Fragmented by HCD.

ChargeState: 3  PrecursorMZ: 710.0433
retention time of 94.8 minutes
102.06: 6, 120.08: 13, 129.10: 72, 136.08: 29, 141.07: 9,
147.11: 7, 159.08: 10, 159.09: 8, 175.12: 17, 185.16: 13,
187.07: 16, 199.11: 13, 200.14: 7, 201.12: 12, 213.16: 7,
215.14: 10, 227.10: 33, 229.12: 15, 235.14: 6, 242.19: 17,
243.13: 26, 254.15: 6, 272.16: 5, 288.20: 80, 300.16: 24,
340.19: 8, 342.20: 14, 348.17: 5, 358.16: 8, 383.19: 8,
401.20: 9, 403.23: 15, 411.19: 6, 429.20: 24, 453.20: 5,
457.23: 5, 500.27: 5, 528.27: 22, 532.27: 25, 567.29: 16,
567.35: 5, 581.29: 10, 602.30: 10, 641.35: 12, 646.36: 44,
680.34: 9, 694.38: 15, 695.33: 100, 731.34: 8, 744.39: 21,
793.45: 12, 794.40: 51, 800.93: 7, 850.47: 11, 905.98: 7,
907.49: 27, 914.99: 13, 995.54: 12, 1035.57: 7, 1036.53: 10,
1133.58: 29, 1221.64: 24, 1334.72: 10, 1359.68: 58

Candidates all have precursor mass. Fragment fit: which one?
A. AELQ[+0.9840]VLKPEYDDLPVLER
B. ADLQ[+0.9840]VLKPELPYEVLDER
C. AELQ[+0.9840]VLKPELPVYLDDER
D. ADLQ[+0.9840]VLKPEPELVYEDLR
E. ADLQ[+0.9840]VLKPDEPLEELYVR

(D)
Matched fragment ions of the b and y series: 1 for A, 16 for B, 1 for C, 25 for D and 13 for E.

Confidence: 0.99
Assignments:
m/z 102.06: Imm-E
m/z 136.08: Imm-Y
m/z 159.08: a2
m/z 175.12: y1
m/z 185.16: int(VL-CO)
m/z 187.07: b2
m/z 199.11: int(PE-CO)
m/z 201.12: int(DL-CO)
m/z 213.16: int(VL)
m/z 215.14: int(LQ[+0.9840]-CO)
m/z 227.10: int(PE)
m/z 229.12: int(DL)
m/z 242.19: int(LK)
m/z 243.13: int(LQ[+0.9840])
m/z 272.16: a3
m/z 288.20: y2
m/z 300.16: b3
m/z 340.19: int(PEL)
m/z 342.20: int(LQ[+0.9840]V)
m/z 348.17: y5++
m/z 358.16: int(DLQ[+0.9840])
m/z 401.20: a4
m/z 403.23: y3
m/z 411.19: b4-H2O
m/z 429.20: b4
m/z 453.20: int(PEPE)
m/z 457.23: int(DLQ[+0.9840]V)
m/z 500.27: a5
m/z 528.27: b5
m/z 532.27: y4
m/z 567.29: y9++
m/z 641.35: b6
m/z 680.34: y11++
m/z 695.33: y5
m/z 744.39: y12++
m/z 794.40: y6
m/z 800.93: y13++
m/z 850.47: y14++
m/z 905.98: y15-H2O++
m/z 907.49: y7
m/z 914.99: y15++
m/z 995.54: b9
m/z 1036.53: y8
m/z 1133.58: y9
m/z 1221.64: b11
m/z 1334.72: b12
m/z 1359.68: y11